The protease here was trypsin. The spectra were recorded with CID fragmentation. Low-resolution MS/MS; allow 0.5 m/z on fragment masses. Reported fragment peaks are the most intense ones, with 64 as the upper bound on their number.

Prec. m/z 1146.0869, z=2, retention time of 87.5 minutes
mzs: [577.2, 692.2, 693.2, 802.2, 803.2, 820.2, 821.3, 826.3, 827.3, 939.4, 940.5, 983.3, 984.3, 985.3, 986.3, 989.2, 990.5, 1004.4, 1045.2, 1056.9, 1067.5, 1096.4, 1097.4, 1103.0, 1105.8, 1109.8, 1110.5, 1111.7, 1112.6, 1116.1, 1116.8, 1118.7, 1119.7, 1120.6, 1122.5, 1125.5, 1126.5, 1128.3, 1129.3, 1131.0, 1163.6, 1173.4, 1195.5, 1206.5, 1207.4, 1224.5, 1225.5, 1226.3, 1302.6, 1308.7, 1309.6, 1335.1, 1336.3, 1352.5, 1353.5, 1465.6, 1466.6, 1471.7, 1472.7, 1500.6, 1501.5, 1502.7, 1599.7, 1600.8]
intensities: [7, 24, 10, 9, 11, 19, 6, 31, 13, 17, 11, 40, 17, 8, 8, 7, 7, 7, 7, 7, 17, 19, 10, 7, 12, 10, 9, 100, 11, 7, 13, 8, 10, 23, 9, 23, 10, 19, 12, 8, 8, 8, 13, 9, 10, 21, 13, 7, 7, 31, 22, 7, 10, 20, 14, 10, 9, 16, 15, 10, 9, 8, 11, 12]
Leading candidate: [Carbamidomethyl]-LLVDSQLLQQLYQDSDDLK
Confidence in the match: 0.75
Other possibilities: none of these (prob. 0.25)
Measured neutral mass: 2290.159 Da
Peaks accounted for:
- 577.2: y5
- 692.2: y6
- 820.2: y7
- 983.3: y8
- 1096.4: y9
- 1224.5: y10
- 1352.5: y11
- 1465.6: y12
- 1004.4: y17^2
- 826.3: b7
- 939.4: b8
- 1067.5: b9
- 1195.5: b10
- 1308.7: b11
- 1471.7: b12
- 1599.7: b13
- 803.2: y7-NH3
- 693.2: y6 M+1
- 821.3: y7 M+1
- 827.3: b7 M+1
- 940.5: b8 M+1
- 984.3: y8 M+1
- 1097.4: y9 M+1
- 1225.5: y10 M+1
- 1309.6: b11 M+1
- 1353.5: y11 M+1
- 1466.6: y12 M+1
- 1472.7: b12 M+1
- 1600.8: b13 M+1